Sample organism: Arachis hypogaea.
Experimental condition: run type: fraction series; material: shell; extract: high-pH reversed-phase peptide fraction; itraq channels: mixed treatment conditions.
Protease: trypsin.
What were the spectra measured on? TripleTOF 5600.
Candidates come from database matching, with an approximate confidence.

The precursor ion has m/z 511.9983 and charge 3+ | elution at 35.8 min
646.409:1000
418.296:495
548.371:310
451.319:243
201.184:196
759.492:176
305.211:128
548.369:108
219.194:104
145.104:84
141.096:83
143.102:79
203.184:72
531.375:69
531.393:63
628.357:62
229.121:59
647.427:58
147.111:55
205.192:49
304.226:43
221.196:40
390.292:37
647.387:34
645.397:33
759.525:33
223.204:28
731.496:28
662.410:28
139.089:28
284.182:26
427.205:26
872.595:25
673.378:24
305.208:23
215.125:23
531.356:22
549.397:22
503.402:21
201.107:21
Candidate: (+304.21)-LIDILNPK(+304.21)
Assignment confidence: 99%
Other candidates: nothing close
PTMs: an iTRAQ 8-plex tag on the N-terminus and an iTRAQ 8-plex tag on K8
Calculated monoisotopic mass: 1532.9751 Da
Precursor error: -1.3 ppm
Matched intensity: 62%
From protein: Phospho-2-dehydro-3-deoxyheptonate aldolase (Ahy_A10g050833, A0A445BAL3)
Protein's organism: Arachis hypogaea
Interpreted peaks:
- tag ion, 305.211
- b1, 418.296
- y1, 451.319
- b2, 531.375
- y2, 548.371
- y3-NH3, 645.397
- b3, 646.409
- y3, 662.410
- a4, 731.496
- b4, 759.492